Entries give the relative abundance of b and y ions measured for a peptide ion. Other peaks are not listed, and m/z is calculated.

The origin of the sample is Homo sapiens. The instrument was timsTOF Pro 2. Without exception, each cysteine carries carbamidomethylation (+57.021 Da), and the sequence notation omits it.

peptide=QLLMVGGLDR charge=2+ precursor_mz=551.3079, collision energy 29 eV
242.150 6 b2
355.234 37 b3
403.230 13 y3
460.251 12 y4
486.274 12 b4
517.273 100 y5
585.343 11 b5
616.341 42 y6
642.364 11 b6
747.382 57 y7
860.466 34 y8
973.550 12 y9

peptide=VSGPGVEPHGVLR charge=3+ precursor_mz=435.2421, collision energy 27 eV
288.203 11 y2
291.180 25 y5++
339.706 21 y6++
387.271 16 y3
398.203 23 b5
404.227 15 y7++
444.293 19 y4
453.761 30 y8++
482.272 21 y9++
497.272 15 b6
530.799 87 y10++
559.309 47 y11++
581.352 12 y5
602.825 32 y12++
678.405 100 y6
807.447 41 y7
906.516 2 y8
917.448 3 b10
963.537 21 y9
1060.590 5 y10

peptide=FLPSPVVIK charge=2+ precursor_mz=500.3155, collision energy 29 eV
260.197 14 y2
261.160 24 b2
359.265 20 y3
458.334 16 y4
555.386 43 y5
642.419 47 y6
739.471 100 y7
852.555 21 y8

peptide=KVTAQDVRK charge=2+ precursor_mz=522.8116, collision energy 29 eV
329.218 33 b3
400.255 40 b4
402.282 33 y3
517.309 26 y4
643.341 27 b6
645.368 24 y5
716.405 23 y6
817.453 100 y7
898.510 6 b8
916.521 36 y8

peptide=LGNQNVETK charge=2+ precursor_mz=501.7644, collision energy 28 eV
248.160 10 y2
285.156 15 b3
377.203 12 y3
413.214 13 b4
476.271 22 y4
527.257 9 b5
590.314 33 y5
626.326 16 b6
718.373 11 y6
755.368 6 b7
832.416 25 y7
856.416 3 b8
889.437 100 y8

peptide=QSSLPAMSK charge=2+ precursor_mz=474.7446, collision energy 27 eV
234.145 10 y2
303.130 23 b3
365.185 25 y3
436.222 33 y4
513.267 5 b5
533.275 100 y5
646.359 13 y6
715.344 2 b7
733.391 31 y7
802.376 14 b8
820.423 19 y8

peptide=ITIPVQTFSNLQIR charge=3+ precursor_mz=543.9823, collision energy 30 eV
215.139 48 b2
288.203 36 y2
416.262 45 y3
425.276 34 b4
524.344 23 b5
529.346 65 y4
553.801 42 y9++
643.389 51 y5
651.862 14 y11++
652.403 20 b6
708.404 26 y12++
730.421 84 y6
753.451 26 b7
877.489 55 y7
900.519 20 b8
978.537 100 y8
1106.595 6 y9
1205.664 17 y10